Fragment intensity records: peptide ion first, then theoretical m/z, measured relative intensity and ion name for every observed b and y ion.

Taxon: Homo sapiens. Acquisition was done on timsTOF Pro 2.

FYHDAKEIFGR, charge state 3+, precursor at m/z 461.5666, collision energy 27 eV
[
375.219 / 240 (y6++)
379.209 / 300 (y3)
410.737 / 414 (y7++)
446.203 / 366 (b7++)
448.198 / 252 (b3)
468.251 / 414 (y8++)
492.293 / 276 (y4)
502.745 / 175 (b8++)
536.780 / 520 (y9++)
563.225 / 410 (b4)
618.312 / 999 (y10++)
621.336 / 495 (y5)
634.262 / 337 (b5)
749.430 / 443 (y6)
762.357 / 333 (b6)
820.468 / 337 (y7)
891.400 / 341 (b7)
935.495 / 260 (y8)
]

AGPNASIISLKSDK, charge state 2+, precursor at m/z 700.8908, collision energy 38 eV
[
349.172 / 741 (y3)
411.199 / 999 (b5)
477.267 / 644 (y4)
590.351 / 967 (y5)
611.315 / 913 (b7)
677.383 / 817 (y6)
724.399 / 838 (b8)
790.467 / 634 (y7)
811.431 / 612 (b9)
903.551 / 795 (y8)
990.583 / 902 (y9)
1061.620 / 462 (y10)
1175.663 / 494 (y11)
1254.669 / 516 (b13)
1272.716 / 591 (y12)
]

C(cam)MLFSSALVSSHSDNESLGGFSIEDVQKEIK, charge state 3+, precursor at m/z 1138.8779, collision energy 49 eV
[
292.078 / 977 (b2)
405.162 / 637 (b3)
552.231 / 823 (b4)
645.393 / 812 (y5)
725.383 / 999 (y13++)
797.332 / 867 (b7)
883.380 / 758 (b16++)
889.962 / 724 (y16++)
910.416 / 439 (b8)
1009.485 / 263 (b9)
1203.575 / 351 (y22++)
1253.109 / 527 (y23++)
1309.651 / 714 (y24++)
1335.715 / 505 (y11)
1432.201 / 549 (y27++)
1505.736 / 758 (y28++)
]

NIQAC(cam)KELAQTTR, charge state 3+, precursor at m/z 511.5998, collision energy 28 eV
[
356.193 / 375 (b3)
377.214 / 463 (y3)
473.769 / 456 (y8++)
505.273 / 496 (y4)
553.785 / 449 (y9++)
576.310 / 932 (y5)
587.261 / 255 (b5)
589.303 / 999 (y10++)
653.333 / 818 (y11++)
689.394 / 369 (y6)
709.875 / 603 (y12++)
715.356 / 744 (b6)
818.437 / 771 (y7)
844.398 / 168 (b7)
946.532 / 168 (y8)
957.482 / 389 (b8)
1106.562 / 375 (y9)
]

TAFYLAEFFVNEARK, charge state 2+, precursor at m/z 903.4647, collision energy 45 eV
[
147.113 / 110 (y1)
320.160 / 999 (b3)
483.224 / 573 (b4)
667.345 / 670 (b6)
863.473 / 938 (y7)
1010.542 / 755 (y8)
1139.584 / 536 (y9)
1210.621 / 329 (y10)
1323.706 / 573 (y11)
]